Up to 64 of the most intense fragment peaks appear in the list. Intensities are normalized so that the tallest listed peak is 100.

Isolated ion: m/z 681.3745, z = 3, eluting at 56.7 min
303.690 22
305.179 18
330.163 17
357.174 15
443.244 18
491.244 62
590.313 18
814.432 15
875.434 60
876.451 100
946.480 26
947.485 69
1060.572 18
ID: LSELLGAEVALAGDLVGESAK, 90%
Elemental formula: C89H152N22O32
Monoisotopic mass: 2041.0943 Da
Precursor mass error: +3.6 ppm
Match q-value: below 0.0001
Protein's organism: Amycolatopsis mediterranei
Order not shown by the fragments: L1-E3, L5-L11, G13-L15, G17-E18, S19-K21
Explained peaks: 305.179 -> y_3 | 330.163 -> b_3 | 357.174 -> internal-GAEV | 443.244 -> b_4 | 491.244 -> y_5 | 590.313 -> y_6 | 875.434 -> y_9 | 946.480 -> y_10

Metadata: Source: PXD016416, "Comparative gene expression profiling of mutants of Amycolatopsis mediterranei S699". The sample is from Amycolatopsis mediterranei S699. Recorded for this sample: material: cells. Protein digestion was performed with trypsin. Spectra from Q Exactive.